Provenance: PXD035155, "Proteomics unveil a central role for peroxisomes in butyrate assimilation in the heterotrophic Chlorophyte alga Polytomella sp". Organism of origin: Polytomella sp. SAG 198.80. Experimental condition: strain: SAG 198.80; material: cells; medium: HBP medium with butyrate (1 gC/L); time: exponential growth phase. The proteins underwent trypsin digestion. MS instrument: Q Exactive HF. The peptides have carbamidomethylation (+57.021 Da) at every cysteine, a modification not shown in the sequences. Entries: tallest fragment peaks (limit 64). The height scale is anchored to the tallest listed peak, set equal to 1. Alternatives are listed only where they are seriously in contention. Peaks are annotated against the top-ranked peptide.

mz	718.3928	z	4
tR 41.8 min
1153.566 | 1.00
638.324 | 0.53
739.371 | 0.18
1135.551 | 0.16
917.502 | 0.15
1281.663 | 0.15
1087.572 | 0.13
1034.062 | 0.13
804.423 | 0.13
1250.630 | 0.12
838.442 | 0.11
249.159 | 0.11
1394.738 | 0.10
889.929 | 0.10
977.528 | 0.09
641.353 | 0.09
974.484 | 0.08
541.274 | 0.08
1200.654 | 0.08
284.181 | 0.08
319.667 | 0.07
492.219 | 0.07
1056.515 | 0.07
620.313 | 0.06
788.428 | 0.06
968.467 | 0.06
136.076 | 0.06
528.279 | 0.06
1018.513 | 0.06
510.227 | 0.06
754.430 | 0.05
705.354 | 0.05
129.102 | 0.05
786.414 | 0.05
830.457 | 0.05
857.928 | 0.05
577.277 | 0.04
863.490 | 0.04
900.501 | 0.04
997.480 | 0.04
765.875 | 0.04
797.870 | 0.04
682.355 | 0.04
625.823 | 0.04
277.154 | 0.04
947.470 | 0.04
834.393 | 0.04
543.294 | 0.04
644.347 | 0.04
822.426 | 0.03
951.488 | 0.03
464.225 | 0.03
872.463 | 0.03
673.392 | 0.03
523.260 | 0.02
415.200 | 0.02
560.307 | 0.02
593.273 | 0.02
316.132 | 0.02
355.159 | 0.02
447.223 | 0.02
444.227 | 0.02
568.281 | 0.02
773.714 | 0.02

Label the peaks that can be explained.
y(5) = 541.274, y(6) = 638.324, y(6)(2+) = 319.667, y(7) = 739.371, y(8) = 838.442, y(10) = 1056.515, y(11) = 1153.566, y(11)(2+) = 577.277, y(12) = 1281.663, y(13) = 1394.738, y(14)(2+) = 754.430, y(18)(2+) = 977.528, y(19)(2+) = 1034.062, b(2) = 277.154, b(6) = 705.354, b(7) = 804.423, b(8) = 917.502, b(11) = 1250.630, b(11)(2+) = 625.823, b(12)(2+) = 682.355, y(1)-18 = 129.102, y(5)-18 = 523.260, y(6)-18 = 620.313, y(11)-18 = 1135.551, y(11)-18(2+) = 568.281, y(16)-18(2+) = 830.457, b(7)-18 = 786.414, a(2) = 249.159, internal PSM = 316.132, internal PGAE = 355.159, internal PSMV = 415.200, internal KPSM = 444.227, internal IFEG = 447.223, internal PGAEH = 492.219, Imm-Y = 136.076

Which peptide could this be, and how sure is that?
1. YLADNKVIFEGILLKPSMVTPGAEHK: 0.99

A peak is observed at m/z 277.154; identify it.
m/z 277.154, ion b(2), the first 2 residues (YL), charge 1+.

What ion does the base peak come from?
The peak at m/z 1153.566 is y(11): the last 11 residues (PSMVTPGAEHK), charge 1+.

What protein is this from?
Fructose-bisphosphate aldolase (A6XGS0, Polytomella parva), residues 41 to 66.